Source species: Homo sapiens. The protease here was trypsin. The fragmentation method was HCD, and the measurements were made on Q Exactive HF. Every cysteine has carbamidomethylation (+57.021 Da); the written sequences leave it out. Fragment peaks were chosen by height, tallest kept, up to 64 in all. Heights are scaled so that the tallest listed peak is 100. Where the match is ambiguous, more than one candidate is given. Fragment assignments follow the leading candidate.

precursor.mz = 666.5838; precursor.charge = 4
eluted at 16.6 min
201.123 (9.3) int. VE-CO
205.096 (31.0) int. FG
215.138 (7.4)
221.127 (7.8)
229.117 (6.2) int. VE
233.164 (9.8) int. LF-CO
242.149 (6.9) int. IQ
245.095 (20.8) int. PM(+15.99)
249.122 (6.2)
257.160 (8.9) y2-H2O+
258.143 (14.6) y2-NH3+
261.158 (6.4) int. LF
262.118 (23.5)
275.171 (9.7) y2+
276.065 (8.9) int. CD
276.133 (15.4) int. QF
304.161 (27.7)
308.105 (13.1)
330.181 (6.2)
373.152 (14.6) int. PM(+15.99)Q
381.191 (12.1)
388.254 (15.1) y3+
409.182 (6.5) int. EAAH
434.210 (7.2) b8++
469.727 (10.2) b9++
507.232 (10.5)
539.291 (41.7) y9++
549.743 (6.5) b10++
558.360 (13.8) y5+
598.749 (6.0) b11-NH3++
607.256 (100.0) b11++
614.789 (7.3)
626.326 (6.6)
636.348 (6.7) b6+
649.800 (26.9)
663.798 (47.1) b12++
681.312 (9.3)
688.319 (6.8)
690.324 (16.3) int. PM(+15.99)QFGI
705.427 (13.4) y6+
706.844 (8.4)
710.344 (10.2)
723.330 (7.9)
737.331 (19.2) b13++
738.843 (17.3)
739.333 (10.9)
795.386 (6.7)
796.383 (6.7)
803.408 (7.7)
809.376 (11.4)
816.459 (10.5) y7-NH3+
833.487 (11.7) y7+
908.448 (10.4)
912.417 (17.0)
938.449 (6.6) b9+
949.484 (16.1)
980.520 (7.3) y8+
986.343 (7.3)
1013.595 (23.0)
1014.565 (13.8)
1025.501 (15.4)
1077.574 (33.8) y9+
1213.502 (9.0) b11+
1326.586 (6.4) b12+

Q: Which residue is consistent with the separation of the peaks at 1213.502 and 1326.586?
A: Gap of 113.084 observed, consistent with residue mass 113.084 for leucine or isoleucine (L/I).

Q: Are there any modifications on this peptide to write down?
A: Yes, this peptide has oxidation on M16.

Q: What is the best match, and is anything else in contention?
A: KVEAAHCAACDLFIPM(+15.99)QFGIIQK (99%)

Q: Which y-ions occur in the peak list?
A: y2, y3, y5, y6, y7, y8 and y9.

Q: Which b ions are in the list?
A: b6, b8, b9, b10, b11, b12 and b13.

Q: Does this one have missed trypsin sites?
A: 1, located after K1.

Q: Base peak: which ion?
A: The annotation at m/z 607.256 is b11++, which stands for the first 11 residues (KVEAAHCAACD), charge 2+.